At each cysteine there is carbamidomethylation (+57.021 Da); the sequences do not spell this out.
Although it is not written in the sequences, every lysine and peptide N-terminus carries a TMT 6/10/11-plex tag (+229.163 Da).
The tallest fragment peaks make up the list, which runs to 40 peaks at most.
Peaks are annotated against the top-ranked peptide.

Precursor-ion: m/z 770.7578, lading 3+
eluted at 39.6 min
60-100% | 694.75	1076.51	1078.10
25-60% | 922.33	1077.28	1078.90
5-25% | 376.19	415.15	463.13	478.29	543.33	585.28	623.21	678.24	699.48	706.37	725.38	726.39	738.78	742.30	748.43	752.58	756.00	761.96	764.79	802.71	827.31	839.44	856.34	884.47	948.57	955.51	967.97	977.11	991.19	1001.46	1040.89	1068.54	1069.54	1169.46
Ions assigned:
376.19,y1 +K
742.30,y4 +PLR
856.34,y5 +N
955.51,y6 +V
478.29,y6^2
694.75,y10^2
752.58,y11^2 +D
802.71,y12^2 +T
884.47,y13^2 +Y
948.57,y14^2 +Q
415.15,b2 +GQ
543.33,b3 +Q
706.37,b4 +Y
922.33,b6 +TD
967.97,b15^2
725.38,y4-17
839.44,y5-17
678.24,b10^2 or a4
764.79,p-18^3
Candidate sequences:
  GQQYTDSFAQVNPLRK: near certain, 99%
Monoisotopic mass: 2309.2534 Da | Precursor error: -0.8 ppm | Intensity explained: 48% | Cleavages seen: 9 of 15 | Measured neutral mass: 2309.252 Da | Residues whose order the peaks leave open: G1-Q2, S7-Q10, P13-R15

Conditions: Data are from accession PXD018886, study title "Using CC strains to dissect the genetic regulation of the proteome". The sample under study is from Mus musculus. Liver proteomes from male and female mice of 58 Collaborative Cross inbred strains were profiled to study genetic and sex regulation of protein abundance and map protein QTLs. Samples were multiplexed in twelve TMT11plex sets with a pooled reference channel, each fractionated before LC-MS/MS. Sample details: material: liver; strain: Collaborative Cross inbred strains (mixed); mixed: 10 Collaborative Cross mice of both sexes plus pooled reference channel. The protease used was trypsin. Acquisition: CID on Orbitrap Fusion Lumos. Low-resolution MS/MS; allow 0.5 m/z on fragment masses.